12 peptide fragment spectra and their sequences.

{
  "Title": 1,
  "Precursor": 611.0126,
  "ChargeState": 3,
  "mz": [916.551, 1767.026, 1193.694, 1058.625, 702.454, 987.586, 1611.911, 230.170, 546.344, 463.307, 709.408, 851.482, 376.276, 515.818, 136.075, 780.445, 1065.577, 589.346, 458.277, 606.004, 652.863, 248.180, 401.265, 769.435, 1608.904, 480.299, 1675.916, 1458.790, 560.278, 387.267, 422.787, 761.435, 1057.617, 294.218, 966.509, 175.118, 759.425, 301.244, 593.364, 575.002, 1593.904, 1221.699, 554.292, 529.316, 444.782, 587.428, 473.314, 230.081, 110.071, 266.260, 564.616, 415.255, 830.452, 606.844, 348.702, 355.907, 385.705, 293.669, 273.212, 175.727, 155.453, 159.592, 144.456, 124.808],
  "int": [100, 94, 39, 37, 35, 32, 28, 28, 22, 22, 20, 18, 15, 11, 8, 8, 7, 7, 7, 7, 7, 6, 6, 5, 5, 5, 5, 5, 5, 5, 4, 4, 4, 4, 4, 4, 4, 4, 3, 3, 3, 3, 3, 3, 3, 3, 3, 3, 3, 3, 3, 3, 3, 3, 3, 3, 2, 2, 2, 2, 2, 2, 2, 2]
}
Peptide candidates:
1. [TMT6plex]-K[TMT6plex]DVDAAYM[Oxidation]SK[TMT6plex]: near certain, 99%
Modifications: a TMT 6/10/11-plex tag on the N-terminus, a TMT 6/10/11-plex tag on K1, oxidation on M8 and a TMT 6/10/11-plex tag on K10
Precursor mass error: -0.3 ppm
Backbone bonds with an ion: 8 of 9
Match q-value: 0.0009
Neutral mass: 1830.016 Da
Annotation: y1 = 376.28, y2 = 463.31, b1 = 587.43, b1^2+ = 294.22, b2 = 702.45, b3^2+ = 401.27, b4 = 916.55, b5 = 987.59, b6 = 1058.63, y3-64 = 546.34, y4-64 = 709.41, y5-64 = 780.45, y6-64 = 851.48, y7-64 = 966.51, y8-64 = 1065.58, immonium Y = 136.08, whole tag = 230.17

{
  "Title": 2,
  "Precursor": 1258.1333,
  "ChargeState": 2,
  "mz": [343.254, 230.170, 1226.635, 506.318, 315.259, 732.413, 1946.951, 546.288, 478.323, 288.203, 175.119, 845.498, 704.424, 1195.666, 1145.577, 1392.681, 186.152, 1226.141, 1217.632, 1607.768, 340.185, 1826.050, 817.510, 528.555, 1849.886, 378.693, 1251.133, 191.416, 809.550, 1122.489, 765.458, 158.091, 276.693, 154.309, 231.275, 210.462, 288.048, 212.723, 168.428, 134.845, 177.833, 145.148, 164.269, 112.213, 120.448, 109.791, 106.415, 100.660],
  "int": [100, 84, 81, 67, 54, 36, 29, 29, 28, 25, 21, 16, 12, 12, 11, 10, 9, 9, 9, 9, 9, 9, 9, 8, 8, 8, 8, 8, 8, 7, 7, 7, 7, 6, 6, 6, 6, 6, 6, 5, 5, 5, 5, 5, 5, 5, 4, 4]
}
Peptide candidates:
1. [TMT6plex]-LYPELSQYM[Oxidation]GLSLNDEEIR: very likely, 90%
Modifications: a TMT 6/10/11-plex tag on the N-terminus and oxidation on M9
Precursor mass error: +0.2 ppm
Backbone bonds with an ion: 8 of 18
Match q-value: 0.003
Neutral mass: 2514.252 Da
Annotation: y1 = 175.12, y2 = 288.20, y4 = 546.29, y10 = 1145.58, b1 = 343.25, b2 = 506.32, b4 = 732.41, b5 = 845.50, y1-17 = 158.09, a1 = 315.26, a2 = 478.32, p-64^2+ = 1226.14, internal-PEL = 340.19, whole tag = 230.17

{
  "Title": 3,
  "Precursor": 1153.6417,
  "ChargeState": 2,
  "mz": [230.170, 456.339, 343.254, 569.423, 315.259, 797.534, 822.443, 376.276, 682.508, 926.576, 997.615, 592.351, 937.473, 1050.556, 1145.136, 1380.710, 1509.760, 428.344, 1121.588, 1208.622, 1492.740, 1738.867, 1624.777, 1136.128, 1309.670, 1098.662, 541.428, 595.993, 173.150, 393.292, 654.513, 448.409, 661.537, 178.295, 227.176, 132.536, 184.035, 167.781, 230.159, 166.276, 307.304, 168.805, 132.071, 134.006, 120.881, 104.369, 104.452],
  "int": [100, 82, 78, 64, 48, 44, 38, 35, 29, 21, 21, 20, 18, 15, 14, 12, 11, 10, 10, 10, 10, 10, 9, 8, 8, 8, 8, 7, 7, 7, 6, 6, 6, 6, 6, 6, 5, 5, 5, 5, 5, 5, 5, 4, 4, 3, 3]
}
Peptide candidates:
1. [TMT6plex]-ILLLDEATSALDTESEK[TMT6plex]: near certain, 99%
Modifications: a TMT 6/10/11-plex tag on the N-terminus and a TMT 6/10/11-plex tag on K17
Precursor mass error: +0.8 ppm
Backbone bonds with an ion: 14 of 16
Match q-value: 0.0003
Neutral mass: 2305.269 Da
Annotation: y1 = 376.28, y3 = 592.35, y5 = 822.44, y6 = 937.47, y7 = 1050.56, y8 = 1121.59, y9 = 1208.62, y10 = 1309.67, y11 = 1380.71, y12 = 1509.76, y13 = 1624.78, b1 = 343.25, b2 = 456.34, b3 = 569.42, b4 = 682.51, b5 = 797.53, b6 = 926.58, b7 = 997.62, b8 = 1098.66, a1 = 315.26, a2 = 428.34, a3 = 541.43, a4 = 654.51, p-17^2+ = 1145.14, internal-LL = 227.18, whole tag = 230.17

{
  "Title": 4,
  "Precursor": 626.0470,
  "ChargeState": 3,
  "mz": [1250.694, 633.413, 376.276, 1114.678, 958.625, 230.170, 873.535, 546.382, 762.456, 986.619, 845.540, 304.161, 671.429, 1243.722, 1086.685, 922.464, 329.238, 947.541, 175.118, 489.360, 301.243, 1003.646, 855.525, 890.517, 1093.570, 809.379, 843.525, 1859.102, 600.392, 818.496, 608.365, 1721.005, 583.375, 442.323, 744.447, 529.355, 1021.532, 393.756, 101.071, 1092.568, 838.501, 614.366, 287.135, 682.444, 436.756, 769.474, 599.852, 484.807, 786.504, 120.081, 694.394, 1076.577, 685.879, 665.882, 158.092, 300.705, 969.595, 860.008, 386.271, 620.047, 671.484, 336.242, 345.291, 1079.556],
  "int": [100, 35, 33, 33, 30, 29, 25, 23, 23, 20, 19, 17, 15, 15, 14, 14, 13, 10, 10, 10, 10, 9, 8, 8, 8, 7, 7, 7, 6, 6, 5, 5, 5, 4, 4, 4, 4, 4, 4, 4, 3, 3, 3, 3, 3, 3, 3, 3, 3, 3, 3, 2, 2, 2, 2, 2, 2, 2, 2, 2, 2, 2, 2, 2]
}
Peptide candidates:
1. [TMT6plex]-RLTVSSLQESGLK[TMT6plex]: near certain, 99%
Modifications: a TMT 6/10/11-plex tag on the N-terminus and a TMT 6/10/11-plex tag on K13
Precursor mass error: -0.2 ppm
Backbone bonds with an ion: 10 of 12
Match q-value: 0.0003
Neutral mass: 1875.119 Da
Annotation: y1 = 376.28, y2 = 489.36, y3 = 546.38, y4 = 633.41, y5 = 762.46, y6 = 890.52, b1 = 386.27, b3^2+ = 300.71, b5 = 786.50, b5^2+ = 393.76, b6 = 873.54, b7 = 986.62, b8 = 1114.68, b9 = 1243.72, b10^2+ = 665.88, b11^2+ = 694.39, y3-17 = 529.36, y5-18 = 744.45, y6-18^2+ = 436.76, b3-17 = 583.38, b4-17 = 682.44, b5-17 = 769.47, b6-18 = 855.53, b7-17 = 969.60, b7-18^2+ = 484.81, b11-17^2+ = 685.88, a6 = 845.54, a7 = 958.63, a8 = 1086.69, p-18^3+ = 620.05, immonium Q = 101.07, whole tag = 230.17

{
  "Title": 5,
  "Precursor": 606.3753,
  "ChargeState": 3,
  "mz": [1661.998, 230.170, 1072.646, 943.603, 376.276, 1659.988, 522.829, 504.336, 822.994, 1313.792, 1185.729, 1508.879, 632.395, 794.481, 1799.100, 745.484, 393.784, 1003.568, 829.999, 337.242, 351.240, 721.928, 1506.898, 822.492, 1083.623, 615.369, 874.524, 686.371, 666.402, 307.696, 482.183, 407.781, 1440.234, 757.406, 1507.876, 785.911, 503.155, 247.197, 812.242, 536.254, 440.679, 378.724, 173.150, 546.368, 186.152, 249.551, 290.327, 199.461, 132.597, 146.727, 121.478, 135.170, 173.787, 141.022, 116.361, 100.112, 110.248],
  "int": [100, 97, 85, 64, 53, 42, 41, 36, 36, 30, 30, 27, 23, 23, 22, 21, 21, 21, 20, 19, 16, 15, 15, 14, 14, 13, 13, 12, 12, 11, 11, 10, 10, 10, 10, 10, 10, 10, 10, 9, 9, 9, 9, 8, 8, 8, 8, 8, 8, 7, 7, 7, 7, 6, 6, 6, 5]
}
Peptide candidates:
1. [TMT6plex]-NK[TMT6plex]IEELQQK[TMT6plex]: near certain, 99%
Modifications: a TMT 6/10/11-plex tag on the N-terminus, a TMT 6/10/11-plex tag on K2 and a TMT 6/10/11-plex tag on K9
Precursor mass error: +0.8 ppm
Backbone bonds with an ion: 7 of 8
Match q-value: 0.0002
Source protein: GRIP1 associated protein 1 (GRIPAP1, A0A8P0SK30)
Neutral mass: 1816.104 Da
Annotation: y1 = 376.28, y2 = 504.34, y3 = 632.40, y4 = 745.48, y5 = 874.52, y6 = 1003.57, b2^2+ = 351.24, b3^2+ = 407.78, b4 = 943.60, b5 = 1072.65, b6 = 1185.73, b7 = 1313.79, y3-17 = 615.37, whole tag = 230.17

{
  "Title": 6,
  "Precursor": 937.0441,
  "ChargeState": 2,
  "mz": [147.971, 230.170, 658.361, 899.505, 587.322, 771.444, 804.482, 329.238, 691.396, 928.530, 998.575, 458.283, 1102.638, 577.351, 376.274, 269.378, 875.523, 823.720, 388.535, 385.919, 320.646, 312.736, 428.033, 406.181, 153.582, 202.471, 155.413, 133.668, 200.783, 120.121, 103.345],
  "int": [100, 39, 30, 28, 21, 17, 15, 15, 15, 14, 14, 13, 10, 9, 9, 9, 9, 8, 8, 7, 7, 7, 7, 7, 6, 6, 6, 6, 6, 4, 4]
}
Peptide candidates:
1. [TMT6plex]-VEEALQVAINSNK[TMT6plex]: near certain, 99%
Modifications: a TMT 6/10/11-plex tag on the N-terminus and a TMT 6/10/11-plex tag on K13
Precursor mass error: +0.8 ppm
Backbone bonds with an ion: 11 of 12
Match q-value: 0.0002
Neutral mass: 1872.074 Da
Annotation: y1 = 376.27, y3 = 577.35, y4 = 691.40, y5 = 804.48, y6 = 875.52, y8 = 1102.64, b1 = 329.24, b2 = 458.28, b3 = 587.32, b4 = 658.36, b5 = 771.44, b6 = 899.51, b7 = 998.58, p-17^2+ = 928.53, whole tag = 230.17

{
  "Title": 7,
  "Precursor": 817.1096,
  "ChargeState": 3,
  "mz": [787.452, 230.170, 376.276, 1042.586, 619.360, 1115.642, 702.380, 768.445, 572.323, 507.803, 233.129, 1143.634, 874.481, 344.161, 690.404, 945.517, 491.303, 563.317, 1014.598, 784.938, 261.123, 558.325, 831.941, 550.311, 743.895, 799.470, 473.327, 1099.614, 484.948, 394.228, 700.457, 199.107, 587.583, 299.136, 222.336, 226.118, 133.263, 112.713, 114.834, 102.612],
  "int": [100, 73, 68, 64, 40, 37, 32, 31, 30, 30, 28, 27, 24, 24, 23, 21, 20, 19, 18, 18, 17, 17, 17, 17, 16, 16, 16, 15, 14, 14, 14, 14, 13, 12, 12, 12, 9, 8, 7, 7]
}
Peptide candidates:
1. [TMT6plex]-RPVSFPETPYTASPAGADK[TMT6plex]: near certain, 99%
Modifications: a TMT 6/10/11-plex tag on the N-terminus and a TMT 6/10/11-plex tag on K19
Precursor mass error: +0.6 ppm
Backbone bonds with an ion: 10 of 18
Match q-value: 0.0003
Neutral mass: 2448.307 Da
Annotation: y1 = 376.28, y2 = 491.30, y4 = 619.36, y5 = 690.40, y6 = 787.45, y6^2+ = 394.23, y7 = 874.48, y8 = 945.52, b7 = 1042.59, b8 = 1143.63, b8^2+ = 572.32, b10^2+ = 702.38, b13^2+ = 831.94, b5-17 = 799.47, b8-18^2+ = 563.32, b11-18^2+ = 743.90, a7 = 1014.60, a8 = 1115.64, internal-TP = 199.11, internal-PAG = 226.12, internal-PY-28 = 233.13, internal-PY = 261.12, whole tag = 230.17

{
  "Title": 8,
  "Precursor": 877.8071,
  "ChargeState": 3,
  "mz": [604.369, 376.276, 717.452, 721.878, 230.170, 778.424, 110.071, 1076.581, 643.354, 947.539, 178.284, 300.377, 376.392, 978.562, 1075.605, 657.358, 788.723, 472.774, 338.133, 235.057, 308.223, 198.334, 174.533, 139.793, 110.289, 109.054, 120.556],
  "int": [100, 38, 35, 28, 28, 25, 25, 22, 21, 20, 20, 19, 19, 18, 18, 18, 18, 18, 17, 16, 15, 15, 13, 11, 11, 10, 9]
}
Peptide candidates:
1. [TMT6plex]-LFLNETQTHEITEEIPMK[TMT6plex]: very likely, 90%
Modifications: a TMT 6/10/11-plex tag on the N-terminus and a TMT 6/10/11-plex tag on K18
Precursor mass error: -1.4 ppm
Backbone bonds with an ion: 8 of 17
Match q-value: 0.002
Source protein: Isoleucine--tRNA ligase, cytoplasmic (IARS1, A0A8C0M0E3)
Neutral mass: 2630.399 Da
Annotation: y1 = 376.28, y3 = 604.37, y7 = 1076.58, b4 = 717.45, b6 = 947.54, b7 = 1075.61, b9^2+ = 657.36, b10^2+ = 721.88, b11^2+ = 778.42, immonium H = 110.07, whole tag = 230.17

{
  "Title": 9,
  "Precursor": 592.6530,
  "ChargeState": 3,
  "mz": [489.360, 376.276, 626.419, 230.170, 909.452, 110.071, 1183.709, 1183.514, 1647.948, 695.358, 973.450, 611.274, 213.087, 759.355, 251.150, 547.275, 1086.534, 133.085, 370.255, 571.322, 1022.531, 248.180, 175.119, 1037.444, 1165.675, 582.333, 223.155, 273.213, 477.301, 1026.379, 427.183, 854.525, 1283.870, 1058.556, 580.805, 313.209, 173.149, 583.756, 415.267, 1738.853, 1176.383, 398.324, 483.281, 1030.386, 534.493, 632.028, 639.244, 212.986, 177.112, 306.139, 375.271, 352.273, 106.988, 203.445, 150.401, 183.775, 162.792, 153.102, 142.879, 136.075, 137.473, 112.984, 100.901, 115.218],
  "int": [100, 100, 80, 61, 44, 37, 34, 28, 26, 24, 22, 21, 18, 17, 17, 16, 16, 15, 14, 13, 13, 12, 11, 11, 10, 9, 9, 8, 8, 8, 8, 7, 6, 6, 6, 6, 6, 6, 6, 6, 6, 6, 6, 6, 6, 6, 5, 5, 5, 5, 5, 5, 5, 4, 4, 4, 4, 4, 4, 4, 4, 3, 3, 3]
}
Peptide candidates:
1. [TMT6plex]-M[Oxidation]SM[Oxidation]PDVDLHLK[TMT6plex]: near certain, 99%
Modifications: a TMT 6/10/11-plex tag on the N-terminus, oxidation on M1, oxidation on M3 and a TMT 6/10/11-plex tag on K11
Precursor mass error: +0.5 ppm
Backbone bonds with an ion: 7 of 10
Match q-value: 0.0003
Neutral mass: 1774.937 Da
Annotation: y1 = 376.28, y2 = 489.36, y3 = 626.42, y4^2+ = 370.26, y5 = 854.53, y6^2+ = 477.30, y8 = 1165.68, b3 = 611.27, b7 = 1037.44, b3-64 = 547.28, b5-64 = 759.36, b7-64 = 973.45, b8-64 = 1086.53, p-64^3+ = 571.32, internal-PDVD = 427.18, immonium H = 110.07, whole tag = 230.17

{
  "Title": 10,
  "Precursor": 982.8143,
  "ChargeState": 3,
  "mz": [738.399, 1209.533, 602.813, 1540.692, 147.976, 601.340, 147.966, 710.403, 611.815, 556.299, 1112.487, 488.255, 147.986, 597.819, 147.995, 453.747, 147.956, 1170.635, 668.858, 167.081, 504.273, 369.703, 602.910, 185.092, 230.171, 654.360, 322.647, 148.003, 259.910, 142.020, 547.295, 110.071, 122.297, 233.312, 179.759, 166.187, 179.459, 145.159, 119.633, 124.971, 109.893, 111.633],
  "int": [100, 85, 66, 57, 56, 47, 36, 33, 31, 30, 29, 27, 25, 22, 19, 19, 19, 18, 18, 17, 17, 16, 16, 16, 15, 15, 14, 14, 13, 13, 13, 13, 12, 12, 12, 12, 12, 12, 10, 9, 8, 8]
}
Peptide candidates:
1. [TMT6plex]-EELHPATSQLAPSFPSSSSSSSSSGPR: very likely, 90%
Modifications: a TMT 6/10/11-plex tag on the N-terminus
Precursor mass error: +0.2 ppm
Backbone bonds with an ion: 9 of 26
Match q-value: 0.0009
Source protein: Signal induced proliferation associated 1 like 1 (SIPA1L1, A0A8I3N1R9)
Neutral mass: 2945.421 Da
Annotation: y12 = 1112.49, y13 = 1209.53, y16 = 1540.69, b2 = 488.26, b3 = 601.34, b4 = 738.40, b4^2+ = 369.70, b6^2+ = 453.75, b7^2+ = 504.27, b9^2+ = 611.82, b9-18^2+ = 602.81, a4 = 710.40, internal-PS-18 = 167.08, internal-PS = 185.09, immonium H = 110.07, whole tag = 230.17

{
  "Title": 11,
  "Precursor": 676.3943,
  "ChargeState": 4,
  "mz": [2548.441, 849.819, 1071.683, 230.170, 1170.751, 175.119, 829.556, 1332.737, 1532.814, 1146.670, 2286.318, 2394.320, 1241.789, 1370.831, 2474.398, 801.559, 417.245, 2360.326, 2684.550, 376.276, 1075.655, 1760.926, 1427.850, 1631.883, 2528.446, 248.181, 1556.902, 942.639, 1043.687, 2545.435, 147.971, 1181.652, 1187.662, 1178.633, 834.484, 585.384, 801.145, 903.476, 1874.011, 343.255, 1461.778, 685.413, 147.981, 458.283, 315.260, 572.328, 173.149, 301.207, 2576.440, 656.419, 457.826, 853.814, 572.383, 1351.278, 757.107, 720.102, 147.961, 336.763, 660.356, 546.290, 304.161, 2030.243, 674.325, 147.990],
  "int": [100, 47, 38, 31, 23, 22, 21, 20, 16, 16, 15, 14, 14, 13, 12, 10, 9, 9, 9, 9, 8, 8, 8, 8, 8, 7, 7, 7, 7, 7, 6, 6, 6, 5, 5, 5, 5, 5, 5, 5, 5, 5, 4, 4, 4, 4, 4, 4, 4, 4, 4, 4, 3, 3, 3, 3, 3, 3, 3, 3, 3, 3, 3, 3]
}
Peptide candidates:
1. [TMT6plex]-LK[TMT6plex]ELEVAEGEGSK[TMT6plex]VELER: near certain, 99%
Modifications: a TMT 6/10/11-plex tag on the N-terminus, a TMT 6/10/11-plex tag on K2 and a TMT 6/10/11-plex tag on K13
Precursor mass error: +0.4 ppm
Backbone bonds with an ion: 13 of 17
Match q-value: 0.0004
Source protein: Hsp90 co-chaperone Cdc37 (CDC37, A0A8C0T995)
Neutral mass: 2701.548 Da
Annotation: y1 = 175.12, y2 = 304.16, y3 = 417.25, y4 = 546.29, y8 = 1146.67, y10 = 1332.74, y11 = 1461.78, y12 = 1532.81, y13 = 1631.88, y14 = 1760.93, y15 = 1874.01, y17 = 2360.33, b1 = 343.26, b3 = 829.56, b4 = 942.64, b5 = 1071.68, b6 = 1170.75, b7 = 1241.79, b8 = 1370.83, b9 = 1427.85, b10 = 1556.90, b15 = 2286.32, b17 = 2528.45, a1 = 315.26, a3 = 801.56, a5 = 1043.69, whole tag = 230.17

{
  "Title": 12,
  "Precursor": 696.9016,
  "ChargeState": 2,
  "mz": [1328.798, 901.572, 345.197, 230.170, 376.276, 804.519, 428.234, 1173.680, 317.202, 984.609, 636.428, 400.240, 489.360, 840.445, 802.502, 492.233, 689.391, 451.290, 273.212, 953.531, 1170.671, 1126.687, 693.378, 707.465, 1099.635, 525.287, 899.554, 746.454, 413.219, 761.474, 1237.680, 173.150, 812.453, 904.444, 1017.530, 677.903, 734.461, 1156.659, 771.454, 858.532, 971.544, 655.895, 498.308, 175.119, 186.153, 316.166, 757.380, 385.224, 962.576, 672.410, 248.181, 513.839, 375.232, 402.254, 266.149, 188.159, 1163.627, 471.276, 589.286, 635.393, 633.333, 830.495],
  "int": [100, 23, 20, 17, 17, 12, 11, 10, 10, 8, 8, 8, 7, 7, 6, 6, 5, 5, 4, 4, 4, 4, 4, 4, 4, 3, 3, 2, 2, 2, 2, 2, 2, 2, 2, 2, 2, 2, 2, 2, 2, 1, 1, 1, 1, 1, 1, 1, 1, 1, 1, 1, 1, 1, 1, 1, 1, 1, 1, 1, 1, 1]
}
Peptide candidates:
1. [TMT6plex]-DM[Oxidation]PPAFIK[TMT6plex]: near certain, 99%
Modifications: a TMT 6/10/11-plex tag on the N-terminus, oxidation on M2 and a TMT 6/10/11-plex tag on K8
Precursor mass error: -0.1 ppm
Backbone bonds with an ion: 7 of 7
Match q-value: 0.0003
Source protein: Vinculin (VCL, A0A8C0REK5)
Neutral mass: 1391.789 Da
Annotation: y1 = 376.28, y2 = 489.36, y3 = 636.43, y4 = 707.47, y5 = 804.52, y6 = 901.57, y6^2+ = 451.29, b1 = 345.20, b2 = 492.23, b3 = 589.29, b5 = 757.38, b6 = 904.44, b7 = 1017.53, y7-64 = 984.61, b2-64 = 428.23, b3-64 = 525.29, b5-64 = 693.38, b6-64 = 840.45, b7-64 = 953.53, a1 = 317.20, internal-PPA = 266.15, internal-PAF = 316.17, internal-PPAF = 413.22, whole tag = 230.17

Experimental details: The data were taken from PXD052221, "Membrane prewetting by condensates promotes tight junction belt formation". The sample analysed here came from Canis lupus familiaris. Enzyme used for proteolysis: trypsin. Note that the instrument was Orbitrap Fusion Lumos.